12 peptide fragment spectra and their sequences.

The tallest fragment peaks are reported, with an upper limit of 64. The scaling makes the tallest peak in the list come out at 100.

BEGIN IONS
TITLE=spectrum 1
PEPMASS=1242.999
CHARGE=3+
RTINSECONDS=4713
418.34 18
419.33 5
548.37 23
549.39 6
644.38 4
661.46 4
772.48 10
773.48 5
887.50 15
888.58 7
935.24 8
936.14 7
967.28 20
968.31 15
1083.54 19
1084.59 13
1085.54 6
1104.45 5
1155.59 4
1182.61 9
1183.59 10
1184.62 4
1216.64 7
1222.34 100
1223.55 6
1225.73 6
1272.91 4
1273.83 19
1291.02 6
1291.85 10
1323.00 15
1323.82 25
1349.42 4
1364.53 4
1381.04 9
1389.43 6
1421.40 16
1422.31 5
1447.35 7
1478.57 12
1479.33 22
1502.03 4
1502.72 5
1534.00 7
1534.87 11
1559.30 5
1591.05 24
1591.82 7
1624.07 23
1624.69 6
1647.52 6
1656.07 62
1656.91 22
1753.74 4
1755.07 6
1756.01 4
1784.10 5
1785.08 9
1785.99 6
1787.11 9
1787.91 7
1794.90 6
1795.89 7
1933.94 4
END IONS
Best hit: [TMTpro]-LPEQPVDVPSEIADSSM[Oxidation]TRPQELPELPK[TMTpro] (90%)
Theoretical neutral mass: 3725.9683 Da
Protein match: Protein SON (SON, P18583)
Protein positions: 339-366
Species: Homo sapiens
Peak labels: b1 418.34, b1+i 419.33, y2 548.37, y2+i 549.39, y3 661.46, b4 or y4-H2O 772.48, y5 887.50, y5+i 888.58, y14²⁺ 967.28, b7 1083.54, b7+i 1084.59, b8 1182.61, y21²⁺ 1323.00, y24²⁺ 1478.57, b14 1794.90, b14+i 1795.89

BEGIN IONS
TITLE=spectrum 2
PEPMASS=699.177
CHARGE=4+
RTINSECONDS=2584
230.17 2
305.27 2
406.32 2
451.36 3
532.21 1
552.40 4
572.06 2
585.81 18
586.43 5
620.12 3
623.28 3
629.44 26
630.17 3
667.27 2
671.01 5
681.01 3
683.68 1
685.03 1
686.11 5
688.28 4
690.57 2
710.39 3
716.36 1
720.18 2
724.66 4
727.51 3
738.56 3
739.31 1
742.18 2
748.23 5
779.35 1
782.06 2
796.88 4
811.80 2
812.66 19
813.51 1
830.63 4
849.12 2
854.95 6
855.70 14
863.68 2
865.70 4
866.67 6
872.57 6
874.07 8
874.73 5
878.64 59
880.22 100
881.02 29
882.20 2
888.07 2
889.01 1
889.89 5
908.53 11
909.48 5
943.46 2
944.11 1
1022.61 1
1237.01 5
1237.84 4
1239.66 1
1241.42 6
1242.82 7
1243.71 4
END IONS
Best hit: [TMTpro]-TSSGTK[TMTpro]PSVK[TMTpro]PTSATK[TMTpro] (99%)
Theoretical neutral mass: 2792.6754 Da
Protein match: Zinc finger protein 638 (ZNF638, Q14966)
Protein positions: 612-627
Species: Homo sapiens
Peak labels: y1 451.36, b6²⁺ 585.81, y3 623.28, b10³⁺ 629.44, y7²⁺ 671.01, y4 710.39, b9²⁺ 727.51, b5 738.56, y10²⁺ 812.66, y6 908.53, y6+i 909.48

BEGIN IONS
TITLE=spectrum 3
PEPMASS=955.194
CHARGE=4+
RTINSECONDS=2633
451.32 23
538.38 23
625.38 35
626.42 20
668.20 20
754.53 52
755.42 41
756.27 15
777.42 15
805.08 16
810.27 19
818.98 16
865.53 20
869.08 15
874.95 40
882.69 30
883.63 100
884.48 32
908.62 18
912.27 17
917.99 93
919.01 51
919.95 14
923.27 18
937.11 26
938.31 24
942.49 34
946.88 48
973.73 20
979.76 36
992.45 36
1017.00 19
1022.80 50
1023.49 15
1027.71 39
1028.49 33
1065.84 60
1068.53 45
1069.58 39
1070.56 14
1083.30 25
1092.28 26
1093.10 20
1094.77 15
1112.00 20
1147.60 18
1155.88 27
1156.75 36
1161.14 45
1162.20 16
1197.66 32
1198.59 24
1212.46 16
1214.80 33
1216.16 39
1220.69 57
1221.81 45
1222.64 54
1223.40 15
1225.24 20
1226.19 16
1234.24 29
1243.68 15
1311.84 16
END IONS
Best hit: [TMTpro]-TIEENSFGSQTHEAASNSDSSHEGQEESSK[TMTpro] (90%)
Theoretical neutral mass: 3816.7444 Da
Protein match: Golgin subfamily A member 5 (GOLGA5, Q8TBA6)
Protein positions: 170-199
Species: Homo sapiens
Peak labels: y1 451.32, y2 538.38, y3 625.38, y4 754.53, b4 777.42, y5-H2O 865.53, y5 883.63, y5+i 884.48, y17²⁺ 1027.71, y7 1068.53, y7+i 1069.58, y18²⁺ 1092.28, b19²⁺ 1155.88, y8 1197.66, y8+i 1198.59

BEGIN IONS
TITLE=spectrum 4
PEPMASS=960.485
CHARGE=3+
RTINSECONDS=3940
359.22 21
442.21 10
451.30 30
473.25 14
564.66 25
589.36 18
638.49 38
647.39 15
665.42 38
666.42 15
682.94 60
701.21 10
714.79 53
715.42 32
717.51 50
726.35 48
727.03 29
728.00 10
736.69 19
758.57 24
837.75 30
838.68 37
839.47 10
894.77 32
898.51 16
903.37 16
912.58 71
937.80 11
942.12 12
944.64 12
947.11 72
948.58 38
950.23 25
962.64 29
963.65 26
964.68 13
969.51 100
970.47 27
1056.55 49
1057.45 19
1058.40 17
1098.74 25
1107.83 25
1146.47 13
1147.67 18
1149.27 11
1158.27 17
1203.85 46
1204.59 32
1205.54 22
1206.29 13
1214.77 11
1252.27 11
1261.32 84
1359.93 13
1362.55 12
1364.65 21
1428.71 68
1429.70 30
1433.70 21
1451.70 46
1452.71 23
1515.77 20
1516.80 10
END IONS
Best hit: [TMTpro]-HFPTANSSFASPQFSPGTQLNPSR (99%)
Theoretical neutral mass: 2878.4323 Da
Protein match: USP6 N-terminal-like protein (USP6NL, Q92738)
Protein positions: 645-668
Species: Homo sapiens
Peak labels: y3 359.22, b1 442.21, y4 473.25, b2 589.36, b9²⁺ 647.39, b10²⁺ 682.94, y13²⁺ 714.79, b11²⁺ 726.35, y14²⁺ 758.57, b13²⁺ 838.68, b14²⁺ 912.58, b15-H2O²⁺ 947.11, y9 969.51, y9+i 970.47, y10 1056.55, y10+i 1057.45, b8 or y22²⁺ 1146.47, b19²⁺ 1147.67, b20²⁺ 1204.59, b21-H2O²⁺ 1252.27, b21²⁺ 1261.32, b10 1364.65, y13 1428.71, y13+i 1429.70, b11-H2O 1433.70, b11 1451.70, b11+i 1452.71, y14 1515.77, y14+i 1516.80

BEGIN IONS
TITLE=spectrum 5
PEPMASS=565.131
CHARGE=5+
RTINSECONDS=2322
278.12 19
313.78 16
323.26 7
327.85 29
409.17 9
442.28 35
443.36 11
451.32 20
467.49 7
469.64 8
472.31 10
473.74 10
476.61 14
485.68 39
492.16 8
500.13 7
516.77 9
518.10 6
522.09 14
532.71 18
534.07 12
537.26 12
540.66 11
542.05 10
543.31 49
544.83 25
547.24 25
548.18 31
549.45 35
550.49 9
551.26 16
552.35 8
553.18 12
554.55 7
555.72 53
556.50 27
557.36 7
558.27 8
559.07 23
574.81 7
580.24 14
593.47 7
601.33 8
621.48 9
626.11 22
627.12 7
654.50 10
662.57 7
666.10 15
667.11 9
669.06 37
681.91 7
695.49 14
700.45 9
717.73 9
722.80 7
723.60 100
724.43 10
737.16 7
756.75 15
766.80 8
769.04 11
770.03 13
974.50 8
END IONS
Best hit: [TMTpro]-HLVYESDK[TMTpro]NK[TMTpro]DEK[TMTpro] (99%)
Theoretical neutral mass: 2820.6128 Da
Protein match: Reticulocalbin-1 (RCN1, Q15293)
Protein positions: 287-299
Species: Homo sapiens
Peak labels: b2²⁺ 278.12, b3²⁺ 327.85, b1 442.28, b1+i 443.36, y1 451.32, b5²⁺ 473.74, b2-H2O 537.26, b7²⁺ 574.81, y2 580.24, y5²⁺ 621.48, b3 654.50, y9³⁺ 669.06, y3 695.49, y10³⁺ 723.60, y11³⁺ 756.75

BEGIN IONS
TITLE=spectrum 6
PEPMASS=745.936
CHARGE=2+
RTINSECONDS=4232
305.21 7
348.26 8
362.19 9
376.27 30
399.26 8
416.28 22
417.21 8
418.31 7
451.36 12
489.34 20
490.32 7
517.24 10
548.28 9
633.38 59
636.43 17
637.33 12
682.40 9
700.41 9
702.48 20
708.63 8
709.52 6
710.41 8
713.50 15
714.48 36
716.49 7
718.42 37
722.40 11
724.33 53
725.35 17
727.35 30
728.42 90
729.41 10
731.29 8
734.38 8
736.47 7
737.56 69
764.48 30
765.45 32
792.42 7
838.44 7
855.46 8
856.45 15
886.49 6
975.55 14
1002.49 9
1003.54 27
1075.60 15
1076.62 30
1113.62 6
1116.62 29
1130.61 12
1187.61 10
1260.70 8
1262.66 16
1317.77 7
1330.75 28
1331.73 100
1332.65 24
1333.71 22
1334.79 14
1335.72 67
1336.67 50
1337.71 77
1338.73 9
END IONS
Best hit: [TMTpro]-ALFQPLTPGSR (99%)
Theoretical neutral mass: 1489.8578 Da
Protein match: Protein TASOR (TASOR, Q9UK61)
Protein positions: 111-121
Species: Homo sapiens
Peak labels: a1 348.26, b1 376.27, y4-NH3 399.26, y4 416.28, y4+i 417.21, b2 489.34, b2+i 490.32, y5 517.24, b3 636.43, y7-NH3 710.41, y7 727.35, a4 736.47, b4 764.48, y8-NH3 838.44, y8 855.46, y9 1002.49, b7 1075.60

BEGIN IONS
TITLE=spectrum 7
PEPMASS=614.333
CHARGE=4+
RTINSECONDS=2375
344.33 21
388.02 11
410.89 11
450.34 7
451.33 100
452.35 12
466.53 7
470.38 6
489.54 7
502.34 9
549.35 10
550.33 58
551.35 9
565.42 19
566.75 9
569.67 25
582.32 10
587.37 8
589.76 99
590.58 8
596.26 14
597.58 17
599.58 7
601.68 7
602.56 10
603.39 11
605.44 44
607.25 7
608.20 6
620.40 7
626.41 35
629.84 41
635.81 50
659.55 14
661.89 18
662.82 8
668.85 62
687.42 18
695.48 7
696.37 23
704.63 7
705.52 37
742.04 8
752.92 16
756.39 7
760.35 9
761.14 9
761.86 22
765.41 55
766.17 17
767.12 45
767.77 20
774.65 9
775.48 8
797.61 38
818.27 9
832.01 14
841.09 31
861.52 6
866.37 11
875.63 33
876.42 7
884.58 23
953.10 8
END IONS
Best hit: [TMTpro]-RETESASAGESIASSHVK[TMTpro] (99%)
Theoretical neutral mass: 2453.3007 Da
Protein match: Very large A-kinase anchor protein (CRYBG3, Q68DQ2)
Protein positions: 529-546
Species: Homo sapiens
Peak labels: y3²⁺ 344.33, y4²⁺ 388.02, b4²⁺ 410.89, y1 451.33, y1+i 452.35, y2 550.33, y2+i 551.35, b9²⁺ 597.58, b16³⁺ 635.81, b10²⁺ 661.89, b17³⁺ 668.85, y3 687.42, y11²⁺ 695.48, b11-H2O²⁺ 696.37, b11²⁺ 705.52, b12-H2O²⁺ 752.92, y4-H2O 756.39, b12²⁺ 761.86, y13²⁺ or y4 774.65, b13²⁺ 797.61, y14²⁺ 818.27, b14-H2O²⁺ 832.01, b14²⁺ 841.09, y5 861.52, b15-H2O²⁺ 875.63, b15²⁺ 884.58, b16²⁺ 953.10

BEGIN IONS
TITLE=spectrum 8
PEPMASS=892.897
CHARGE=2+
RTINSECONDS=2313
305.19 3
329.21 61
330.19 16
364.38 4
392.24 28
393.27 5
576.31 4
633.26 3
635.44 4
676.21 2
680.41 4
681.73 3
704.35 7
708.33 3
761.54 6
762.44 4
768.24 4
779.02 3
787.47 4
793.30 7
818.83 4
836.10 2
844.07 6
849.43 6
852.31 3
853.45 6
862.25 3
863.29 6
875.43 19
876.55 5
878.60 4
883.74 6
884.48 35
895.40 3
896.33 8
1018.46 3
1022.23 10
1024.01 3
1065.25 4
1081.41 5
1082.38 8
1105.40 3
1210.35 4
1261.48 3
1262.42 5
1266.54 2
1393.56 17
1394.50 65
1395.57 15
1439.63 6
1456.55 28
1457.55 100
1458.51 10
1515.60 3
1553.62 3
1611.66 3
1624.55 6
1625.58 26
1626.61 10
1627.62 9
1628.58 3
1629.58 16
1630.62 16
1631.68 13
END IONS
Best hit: [TMTpro]-SPSGAGEGASC[Methylthio]SDGPR (99%)
Theoretical neutral mass: 1783.7790 Da
Protein match: G protein-regulated inducer of neurite outgrowth 1 (GPRIN1, Q7Z2K8)
Protein positions: 73-88
Species: Homo sapiens
Peak labels: y3 329.21, a1 364.38, b1 392.24, b1+i 393.27, b3 576.31, b4 633.26, b5 704.35, b6 761.54, y9 895.40, b9 1018.46, y11 1081.41, b10 1105.40, y15 1393.56, b13 1456.55

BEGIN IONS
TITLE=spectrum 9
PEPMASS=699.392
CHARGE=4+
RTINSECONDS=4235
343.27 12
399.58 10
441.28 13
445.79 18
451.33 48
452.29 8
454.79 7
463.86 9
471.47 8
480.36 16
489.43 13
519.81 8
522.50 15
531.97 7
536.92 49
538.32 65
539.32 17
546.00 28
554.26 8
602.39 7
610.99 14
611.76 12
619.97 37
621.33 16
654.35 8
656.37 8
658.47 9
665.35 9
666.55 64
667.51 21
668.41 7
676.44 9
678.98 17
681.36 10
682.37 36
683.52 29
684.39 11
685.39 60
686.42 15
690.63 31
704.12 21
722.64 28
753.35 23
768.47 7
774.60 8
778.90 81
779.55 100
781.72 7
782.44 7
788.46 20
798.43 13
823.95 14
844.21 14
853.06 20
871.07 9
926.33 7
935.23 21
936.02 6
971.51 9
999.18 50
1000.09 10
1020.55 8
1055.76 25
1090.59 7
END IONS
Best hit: [TMTpro]-FSHLTSLPQQLPSQQLM[Oxidation]SK[TMTpro] (99%)
Theoretical neutral mass: 2793.5344 Da
Protein match: La-related protein 1 (LARP1, Q6PKG0)
Protein positions: 579-597
Species: Homo sapiens
Peak labels: y3²⁺ 343.27, b5²⁺ 445.79, y1 451.33, y5²⁺ 463.86, b6²⁺ 489.43, y2 538.32, b7²⁺ 546.00, y8²⁺ 619.97, b9²⁺ or b3-H2O 658.47, b3 or y9²⁺ 676.44, y3 685.39, y3+i 686.42, b10²⁺ 722.64, b11²⁺ 778.90, y4 798.43, y12²⁺ 853.06, b13²⁺ 871.07, b14²⁺ 935.23, b15²⁺ 999.18, b16²⁺ 1055.76, b7 1090.59

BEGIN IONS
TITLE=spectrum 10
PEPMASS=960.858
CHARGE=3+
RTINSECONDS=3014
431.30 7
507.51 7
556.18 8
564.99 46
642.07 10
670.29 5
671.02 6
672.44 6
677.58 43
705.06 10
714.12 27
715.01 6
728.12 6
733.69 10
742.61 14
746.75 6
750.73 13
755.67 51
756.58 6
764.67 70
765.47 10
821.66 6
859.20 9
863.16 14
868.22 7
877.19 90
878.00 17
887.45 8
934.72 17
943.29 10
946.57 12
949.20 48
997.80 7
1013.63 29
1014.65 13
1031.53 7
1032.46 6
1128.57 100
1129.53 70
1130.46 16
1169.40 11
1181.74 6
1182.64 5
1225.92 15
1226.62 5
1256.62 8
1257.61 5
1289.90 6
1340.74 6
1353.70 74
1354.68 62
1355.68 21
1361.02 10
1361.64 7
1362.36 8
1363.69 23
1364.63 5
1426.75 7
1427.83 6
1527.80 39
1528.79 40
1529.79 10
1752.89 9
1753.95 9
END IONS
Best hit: [TMTpro]-QRPTLLPATGSTPQPGSSQQIQQR (99%)
Theoretical neutral mass: 2879.5538 Da
Protein match: Apoptosis-stimulating of p53 protein 1 (PPP1R13B, Q96KQ4)
Protein positions: 498-521
Species: Homo sapiens
Peak labels: y3 431.30, b7²⁺ 556.18, y10²⁺ 564.99, b9²⁺ 642.07, y5 672.44, y12²⁺ 677.58, b11²⁺ 714.12, y13²⁺ 728.12, b12-H2O²⁺ 755.67, b12²⁺ 764.67, b14-H2O²⁺ 868.22, b14²⁺ 877.19, y7 887.45, y18²⁺ 934.72, b17²⁺ 997.80, b6 1013.63, b6+i 1014.65, y9 1031.53, y9+i 1032.46, y10 1128.57, y10+i 1129.53, b20²⁺ 1169.40, b8 1181.74, b8+i 1182.64, b21²⁺ 1225.92, y11 1256.62, y11+i 1257.61, b22²⁺ 1289.90, y12 or b23²⁺ 1353.70, b11 1426.75, b11+i 1427.83, b12 1527.80, b12+i 1528.79, b14 1752.89, b14+i 1753.95

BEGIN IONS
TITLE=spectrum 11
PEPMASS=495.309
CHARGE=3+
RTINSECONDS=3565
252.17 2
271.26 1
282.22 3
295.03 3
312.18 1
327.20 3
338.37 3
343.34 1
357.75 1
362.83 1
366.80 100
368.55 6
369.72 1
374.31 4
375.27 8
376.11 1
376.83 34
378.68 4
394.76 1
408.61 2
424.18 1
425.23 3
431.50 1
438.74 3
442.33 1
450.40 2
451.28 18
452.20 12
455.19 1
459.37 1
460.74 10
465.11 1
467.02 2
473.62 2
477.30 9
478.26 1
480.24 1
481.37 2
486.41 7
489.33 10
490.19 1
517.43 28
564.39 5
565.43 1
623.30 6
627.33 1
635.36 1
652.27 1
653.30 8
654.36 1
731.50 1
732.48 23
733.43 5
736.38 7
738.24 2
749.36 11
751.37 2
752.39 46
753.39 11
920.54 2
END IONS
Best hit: [TMTpro]-ANYVPALK[TMTpro] (99%)
Theoretical neutral mass: 1482.9055 Da
Protein match: Protein ELYS (AHCTF1, Q8WYP5)
Protein positions: 962-969
Species: Homo sapiens
Peak labels: y4²⁺ 366.80, b4²⁺ 376.83, b5²⁺ 425.23, y1 451.28, b6²⁺ 460.74, b7²⁺ 517.43, y2 564.39, y2+i 565.43, b3 653.30, b3+i 654.36, y4 732.48, y4+i 733.43, b4 752.39, b4+i 753.39

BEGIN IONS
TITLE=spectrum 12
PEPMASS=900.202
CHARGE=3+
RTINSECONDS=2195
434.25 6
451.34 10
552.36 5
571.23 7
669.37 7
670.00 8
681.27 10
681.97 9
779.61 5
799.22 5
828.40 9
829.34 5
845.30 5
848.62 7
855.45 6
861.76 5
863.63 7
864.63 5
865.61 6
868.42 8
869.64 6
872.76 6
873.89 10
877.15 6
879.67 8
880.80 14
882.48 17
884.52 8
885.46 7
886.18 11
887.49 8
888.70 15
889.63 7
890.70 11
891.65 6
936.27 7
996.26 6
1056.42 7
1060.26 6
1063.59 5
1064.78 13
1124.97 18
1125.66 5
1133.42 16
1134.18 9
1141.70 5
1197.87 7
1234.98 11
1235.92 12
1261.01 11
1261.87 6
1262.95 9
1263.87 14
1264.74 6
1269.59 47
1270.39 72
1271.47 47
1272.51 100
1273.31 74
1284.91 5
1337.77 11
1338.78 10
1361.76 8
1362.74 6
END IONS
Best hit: [TMTpro]-EHQETK[TMTpro]PVK[TMTpro]EEK[TMTpro] (99%)
Theoretical neutral mass: 2697.5808 Da
Protein match: E3 ubiquitin-protein ligase RBBP6 (RBBP6, Q7Z6E9)
Protein positions: 1098-1109
Species: Homo sapiens
Peak labels: y1 451.34, b2 571.23, y6²⁺ 669.37, b3-H2O or b6²⁺ 681.27, b8²⁺ 779.61, b4 828.40, b4+i 829.34, y8²⁺ 936.27, b10²⁺ 1060.26, y10²⁺ 1064.78, b11²⁺ 1124.97, y11²⁺ 1133.42, y4 1141.70, y6 1337.77, y6+i 1338.78, b6 1361.76, b6+i 1362.74

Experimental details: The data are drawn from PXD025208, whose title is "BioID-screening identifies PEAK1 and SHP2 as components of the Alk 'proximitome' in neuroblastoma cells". The sample under study is from Homo sapiens. Experimental condition: strain: neuroblastoma cell line expressing inducible ALK-BirA*; material: cells; extract: streptavidin pull-down of biotinylated proteins. Digestion of the proteins employed trypsin. Instrument used: Orbitrap Fusion Lumos. Fragmentation used: CID. Low-resolution MS/MS; allow 0.5 m/z on fragment masses.